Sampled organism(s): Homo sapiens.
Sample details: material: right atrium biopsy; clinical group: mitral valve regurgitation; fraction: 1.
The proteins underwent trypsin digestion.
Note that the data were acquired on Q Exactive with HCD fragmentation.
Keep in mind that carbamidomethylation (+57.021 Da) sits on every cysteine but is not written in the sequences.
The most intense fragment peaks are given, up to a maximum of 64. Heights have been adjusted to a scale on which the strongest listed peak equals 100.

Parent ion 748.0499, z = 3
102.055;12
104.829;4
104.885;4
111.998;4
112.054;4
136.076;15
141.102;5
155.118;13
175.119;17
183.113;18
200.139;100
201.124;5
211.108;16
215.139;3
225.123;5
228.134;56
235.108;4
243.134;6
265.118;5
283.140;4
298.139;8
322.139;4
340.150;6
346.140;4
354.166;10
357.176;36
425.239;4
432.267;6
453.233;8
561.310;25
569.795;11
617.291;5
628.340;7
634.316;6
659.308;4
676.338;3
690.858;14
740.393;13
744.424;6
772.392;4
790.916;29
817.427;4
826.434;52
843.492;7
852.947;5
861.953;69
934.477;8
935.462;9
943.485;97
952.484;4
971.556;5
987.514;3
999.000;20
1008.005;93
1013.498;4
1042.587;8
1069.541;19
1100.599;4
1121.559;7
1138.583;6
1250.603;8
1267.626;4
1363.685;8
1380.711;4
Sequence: NLEYAATVLESVYIDETRR
Confidence: 0.99
Modified residues: none; Formula: C98H156N26O34; Mass error: +0.1 ppm; Bonds covered: 14 of 18; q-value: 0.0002; Protein: Dual specificity calcium/calmodulin-dependent 3',5'-cyclic nucleotide phosphodiesterase 1C (PDE1C, Q14123); Position in protein: 64-82; Organism: Homo sapiens; Observed mass: 2241.128 Da; Residues the ladder does not order: N1-L2, S11-V12, Y13-I14, T17-R18
Peak assignments: y1 175.119, y3 432.267, y4 561.310, y5 676.338, y7 952.484, y9 1138.583, y9^2+ 569.795, y10 1267.626, y10^2+ 634.316, y11 1380.711, y11^2+ 690.858, y12^2+ 740.393, y13^2+ 790.916, y14^2+ 826.434, y15^2+ 861.953, y16^2+ 943.485, y17^2+ 1008.005, b2 228.134, b3 357.176, y5-NH3 659.308, y6-NH3 772.392, y7-H2O 934.477, y7-NH3 935.462, y9-NH3 1121.559, y10-NH3 1250.603, y11-NH3 1363.685, y14-H2O^2+ 817.427, y15-H2O^2+ 852.947, y17-H2O^2+ 999.000, b2-NH3 211.108, b3-NH3 340.150, a2 200.139, TV-H2O internal 183.113, TV internal 201.124, LE-CO internal 215.139, LE-H2O internal 225.123, YA internal 235.108, LE internal 243.134, imm(E) 102.055, imm(Y) 136.076